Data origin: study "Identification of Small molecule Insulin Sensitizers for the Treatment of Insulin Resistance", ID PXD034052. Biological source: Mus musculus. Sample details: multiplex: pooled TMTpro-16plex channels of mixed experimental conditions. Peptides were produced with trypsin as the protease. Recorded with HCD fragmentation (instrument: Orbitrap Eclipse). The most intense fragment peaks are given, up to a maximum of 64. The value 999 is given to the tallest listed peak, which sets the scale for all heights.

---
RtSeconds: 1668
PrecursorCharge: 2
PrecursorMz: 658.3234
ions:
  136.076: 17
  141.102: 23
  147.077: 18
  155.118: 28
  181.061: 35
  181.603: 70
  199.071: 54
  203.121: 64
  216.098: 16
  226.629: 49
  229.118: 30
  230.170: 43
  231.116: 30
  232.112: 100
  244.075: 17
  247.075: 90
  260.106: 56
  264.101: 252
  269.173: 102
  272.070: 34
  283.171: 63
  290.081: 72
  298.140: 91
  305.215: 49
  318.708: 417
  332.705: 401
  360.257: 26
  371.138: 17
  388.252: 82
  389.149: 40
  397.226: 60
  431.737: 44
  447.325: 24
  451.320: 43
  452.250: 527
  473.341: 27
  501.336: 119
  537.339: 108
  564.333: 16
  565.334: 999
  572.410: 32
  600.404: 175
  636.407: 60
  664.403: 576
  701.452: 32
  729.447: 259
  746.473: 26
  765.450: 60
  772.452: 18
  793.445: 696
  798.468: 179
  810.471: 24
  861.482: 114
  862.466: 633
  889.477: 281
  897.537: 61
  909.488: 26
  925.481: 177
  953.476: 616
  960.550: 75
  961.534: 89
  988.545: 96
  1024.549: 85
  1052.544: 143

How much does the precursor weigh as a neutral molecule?
The neutral mass is 1314.632 Da, from (m/z − 1.00728) × 2.

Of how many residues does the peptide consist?
A total of 8 residues.

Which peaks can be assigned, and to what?
203.121  VM-28 internal
229.118  VE internal
231.116  VM internal
232.112  C[+57.0215]V-28 internal
247.075  y_2-17
260.106  C[+57.0215]V internal
264.101  y_2
272.070  EC[+57.0215]-18 internal
290.081  EC[+57.0215] internal
305.215  tag ion
371.138  VEC[+57.0215]-18 internal
389.149  VEC[+57.0215] internal
452.250  b_1
501.336  b_2-64
537.339  a_2
565.334  b_2
600.404  b_3-64
636.407  a_3
664.403  b_3
729.447  b_4-64
765.450  a_4
793.445  b_4
889.477  b_5-64
925.481  a_5
953.476  b_5
988.545  b_6-64
1024.549  a_6
1052.544  b_6

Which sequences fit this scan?
[+304.2071]-M[+15.9949]IVEC[+57.0215]VMN
ID confidence: 0.99